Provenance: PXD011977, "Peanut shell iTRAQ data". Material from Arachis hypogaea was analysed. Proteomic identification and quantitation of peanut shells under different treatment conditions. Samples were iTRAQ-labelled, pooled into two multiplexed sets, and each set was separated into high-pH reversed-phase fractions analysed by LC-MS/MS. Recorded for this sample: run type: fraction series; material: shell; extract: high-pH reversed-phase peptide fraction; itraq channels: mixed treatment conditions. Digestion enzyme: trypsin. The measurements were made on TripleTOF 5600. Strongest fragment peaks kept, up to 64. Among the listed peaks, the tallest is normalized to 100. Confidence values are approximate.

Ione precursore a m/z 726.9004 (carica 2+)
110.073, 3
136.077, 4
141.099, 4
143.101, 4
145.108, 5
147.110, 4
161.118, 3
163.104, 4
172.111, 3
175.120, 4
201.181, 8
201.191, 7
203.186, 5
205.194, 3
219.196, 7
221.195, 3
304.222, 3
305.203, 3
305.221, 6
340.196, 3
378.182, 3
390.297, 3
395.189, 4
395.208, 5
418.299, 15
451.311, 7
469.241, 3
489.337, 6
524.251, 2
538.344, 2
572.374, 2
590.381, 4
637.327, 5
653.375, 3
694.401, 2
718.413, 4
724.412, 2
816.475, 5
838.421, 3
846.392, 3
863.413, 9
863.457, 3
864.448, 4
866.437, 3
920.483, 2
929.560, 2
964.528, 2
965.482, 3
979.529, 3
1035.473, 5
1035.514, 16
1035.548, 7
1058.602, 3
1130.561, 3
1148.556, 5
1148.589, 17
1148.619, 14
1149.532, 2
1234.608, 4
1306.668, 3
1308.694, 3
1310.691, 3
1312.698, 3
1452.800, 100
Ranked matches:
1) (itraq8)-LATPELEYGR | 99%
PTMs: an iTRAQ 8-plex tag on the N-terminus
Theoretical neutral mass: 1451.7927 Da
Precursor mass error: -4.4 ppm
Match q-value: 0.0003
Neutral mass: 1451.786 Da
Order not shown by the fragments: P4-E5, Y8-G9
Peak labels: {"1452.800": "precursor", "1035.514": "y9", "418.299": "b1", "863.413": "y7", "489.337": "b2", "395.208": "y3", "816.475": "b5", "637.327": "y5", "175.120": "y1", "136.077": "imm Y", "590.381": "b3", "846.392": "y7-NH3", "1058.602": "b7", "378.182": "y3-NH3", "390.297": "a1", "524.251": "y4", "929.560": "b6", "572.374": "b3-H2O"}